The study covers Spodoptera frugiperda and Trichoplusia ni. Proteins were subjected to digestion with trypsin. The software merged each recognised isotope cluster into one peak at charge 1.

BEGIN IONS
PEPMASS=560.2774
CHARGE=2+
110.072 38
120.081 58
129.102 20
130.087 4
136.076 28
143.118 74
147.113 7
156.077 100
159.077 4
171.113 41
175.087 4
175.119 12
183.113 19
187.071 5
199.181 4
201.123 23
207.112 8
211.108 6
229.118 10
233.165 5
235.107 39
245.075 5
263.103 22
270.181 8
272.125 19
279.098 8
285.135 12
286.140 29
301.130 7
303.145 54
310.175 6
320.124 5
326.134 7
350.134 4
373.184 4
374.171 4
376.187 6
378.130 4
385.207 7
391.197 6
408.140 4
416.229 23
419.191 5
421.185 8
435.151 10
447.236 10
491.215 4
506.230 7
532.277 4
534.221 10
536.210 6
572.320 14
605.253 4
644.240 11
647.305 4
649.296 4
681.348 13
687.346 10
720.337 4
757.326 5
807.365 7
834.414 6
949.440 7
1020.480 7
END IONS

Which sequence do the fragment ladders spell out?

Converting the precursor at m/z 560.2774 (2+) to neutral mass gives 1118.540 Da.

y ions: C-terminus first, starting mass water plus a proton (19.018):
y1 156.077: +137.059 = H
y2 303.145: +147.068 = F
y3 416.229: +113.084 = L/I
y(n) 572.320: +156.091 = possibly R, or G + V
y(n) 687.346: +115.026 = D
y(n) 834.414: +147.068 = F
y(n) 949.440: +115.026 = D
y(n) 1020.480: +71.040 = A
Whole peptide (MH+) minus the last y ion: 99.07 = V

b series, read from the N-terminus, beginning at a proton (1.007):
b2 171.113: +170.106 = possibly A + V, or G + L/I
b3 286.140: +115.027 = D
b(n) 605.253: +319.113 = a gap (residues unknown)

From b 605.253, y 572.320 and the neutral mass: 57.02 = G
From b 605.253, y 416.229 and the neutral mass: 99.07 = V

Result: VADFDGVLFH, 1118.540 Da (calculated). Caveat: nothing in these steps tells L from I.

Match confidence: 99%
Explained peaks:
y_1: 156.077
y_2: 303.145
y_3: 416.229
y_5: 572.320
y_6: 687.346
y_7: 834.414
y_8: 949.440
y_9: 1020.480
b_2: 171.113
b_3: 286.140
b_6: 605.253
y_2-H2O: 285.135
a_2: 143.118
internal-AD-CO: 159.077
internal-AD: 187.071
internal-DF-CO: 235.107
internal-DF: 263.103
internal-GVL: 270.181
internal-DGV: 272.125
internal-FDG: 320.124
internal-DFD: 378.130
internal-DGVL: 385.207
internal-FDGV: 419.191
internal-DFDG: 435.151
imm. H: 110.072
imm. F: 120.081